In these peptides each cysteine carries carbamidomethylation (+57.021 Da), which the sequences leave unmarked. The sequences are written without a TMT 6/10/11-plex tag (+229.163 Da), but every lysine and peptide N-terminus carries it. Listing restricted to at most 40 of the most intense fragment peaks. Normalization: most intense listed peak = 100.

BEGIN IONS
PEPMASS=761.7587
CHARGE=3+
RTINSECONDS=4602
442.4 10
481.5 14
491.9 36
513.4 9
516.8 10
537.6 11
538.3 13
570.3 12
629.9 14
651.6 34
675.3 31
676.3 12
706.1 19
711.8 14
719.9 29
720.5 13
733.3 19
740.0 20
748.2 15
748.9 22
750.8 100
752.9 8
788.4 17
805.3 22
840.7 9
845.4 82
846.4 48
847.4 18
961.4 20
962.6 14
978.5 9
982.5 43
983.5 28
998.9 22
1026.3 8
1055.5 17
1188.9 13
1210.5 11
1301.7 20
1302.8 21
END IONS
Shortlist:
1. VLAGYNNLNLHGIAMNAIR (0.99)
Mods: only the fixed ones
Formula: C98[13C]4H168N29[15N]O27S
Calculated monoisotopic mass: 2282.2520 Da
Precursor mass error: +1.0 ppm
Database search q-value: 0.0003
Species: Mus musculus
Observed mass: 2282.254 Da
Annotation:
y8: 845.4
y8 isotope: 846.4
y9: 982.5
y9^2+: 491.9
b10^2+: 651.6
y6: 675.3
b11^2+: 719.9
y9 isotope: 983.5
b12^2+: 748.9
b17^2+: 998.9
b13^2+: 805.3
b10 isotope: 1302.8
b10: 1301.7
b7: 961.4
b5: 733.3
y7: 788.4
b18^2+: 1055.5
b7 isotope: 962.6
b4: 570.3
y6 isotope: 676.3
b2: 442.4
y18^2+: 978.5
b3: 513.4
b14^2+: 840.7

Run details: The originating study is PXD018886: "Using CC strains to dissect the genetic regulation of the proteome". The specimen is from Mus musculus. Recorded for this sample: material: liver; strain: Collaborative Cross inbred strains (mixed); mixed: 10 Collaborative Cross mice of both sexes plus pooled reference channel. Digestion protease: trypsin. The instrument in this experiment was Orbitrap Fusion Lumos; ions were fragmented by CID. MS2 resolution: low (0.5 m/z tolerance).